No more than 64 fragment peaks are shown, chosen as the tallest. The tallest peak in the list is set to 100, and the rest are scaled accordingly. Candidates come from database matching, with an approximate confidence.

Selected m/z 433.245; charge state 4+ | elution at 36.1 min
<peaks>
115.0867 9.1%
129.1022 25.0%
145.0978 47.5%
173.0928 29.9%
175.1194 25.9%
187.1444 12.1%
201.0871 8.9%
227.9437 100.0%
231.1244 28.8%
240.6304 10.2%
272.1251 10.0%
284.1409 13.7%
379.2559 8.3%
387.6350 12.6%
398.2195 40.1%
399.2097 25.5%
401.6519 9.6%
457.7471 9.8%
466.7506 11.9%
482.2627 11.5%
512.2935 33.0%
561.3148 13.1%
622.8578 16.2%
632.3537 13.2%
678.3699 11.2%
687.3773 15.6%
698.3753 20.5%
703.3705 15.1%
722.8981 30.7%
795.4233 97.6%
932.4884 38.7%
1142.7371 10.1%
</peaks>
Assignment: ITAAEALKHPWISHR
ID confidence: almost certain, 99%
Runners-up: none in contention
Chemical formula: C79H124N24O20 | Theoretical neutral mass: 1728.9424 Da | Backbone bonds with an ion: 9 of 14 | Neutral mass: 1728.951 Da
Peak annotations: y6 795.4233, internal-TA-CO 145.0978, y6++ 398.2195, y7 932.4884, y4 512.2935, y12++ 722.8981, internal-TA 173.0928, y1 175.1194, y3 399.2097, y5 698.3753, y10++ 622.8578, y11++ 687.3773, internal-PW 284.1409, a2 187.1444, y7++ 466.7506, y12+++ 482.2627, y11-H2O++ 678.3699, internal-AAE 272.1251, y7-H2O++ 457.7471, internal-AE 201.0871

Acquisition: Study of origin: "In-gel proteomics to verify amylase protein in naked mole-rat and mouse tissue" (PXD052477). Organisms in this study: Mus musculus and Heterocephalus glaber. Conditions of this sample: extract: in-gel tryptic digest. Digestion: trypsin. MS2 spectra: HCD, acquired on Orbitrap Exploris 480.